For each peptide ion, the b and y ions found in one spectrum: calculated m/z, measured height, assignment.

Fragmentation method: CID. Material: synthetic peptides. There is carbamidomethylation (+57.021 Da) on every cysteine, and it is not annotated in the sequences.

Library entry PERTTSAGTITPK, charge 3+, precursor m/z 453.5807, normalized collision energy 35
147.113 4 y1
173.110 1 y3^2
192.106 2 b3^2
227.103 8 b2
229.652 6 y4^2
242.629 1 b4^2
244.166 37 y2
280.176 5 y5^2
293.153 20 b5^2
308.687 6 y6^2
336.669 33 b6^2
344.205 2 y7^2
345.213 28 y3
372.188 44 b7^2
383.204 15 b3
387.721 6 y8^2
400.698 10 b8^2
438.245 7 y9^2
458.297 16 y4
484.251 39 b4
558.288 27 b11^2
559.345 38 y5
566.820 35 y11^2
585.299 20 b5
606.815 9 b12^2
616.366 100 y6
631.341 69 y12^2
672.331 19 b6
687.404 25 y7
743.368 21 b7
774.436 14 y8
800.390 7 b8
875.483 1 y9
901.437 9 b9
976.531 1 y10
1014.521 2 b10
1115.569 1 b11

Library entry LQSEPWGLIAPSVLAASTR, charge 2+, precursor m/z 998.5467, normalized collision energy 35
329.182 1 b3
363.199 2 y3
434.236 2 y4
451.259 1 y9^2
458.225 5 b4
505.273 6 y5
543.319 1 y11^2
555.277 1 b5
618.357 14 y6
628.372 1 y13^2
717.425 2 y7
741.357 4 b6
769.938 33 y15^2
798.378 3 b7
804.457 2 y8
834.459 4 y16^2
877.975 7 y17^2
901.510 100 y9
911.462 16 b8
942.005 2 y18^2
972.547 92 y10
1024.546 27 b9
1085.631 38 y11
1095.583 38 b10
1192.636 1 b11
1198.715 10 y12
1255.737 19 y13
1279.668 2 b12
1378.737 9 b13
1441.816 4 y14
1491.821 6 b14
1538.869 39 y15
1562.858 4 b15
1633.895 3 b16
1667.911 1 y16
1720.927 1 b17
1754.944 5 y17
1821.974 2 b18

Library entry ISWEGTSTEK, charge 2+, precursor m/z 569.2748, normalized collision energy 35
201.123 15 b2
276.155 4 y2
376.177 1 y7^2
377.203 6 y3
387.203 2 b3
464.235 9 y4
469.217 100 y8^2
512.733 8 y9^2
516.245 28 b4
565.283 1 y5
622.304 70 y6
674.314 2 b6
751.347 35 y7
761.346 1 b7
862.394 5 b8
937.426 63 y8
991.437 9 b9
1024.458 26 y9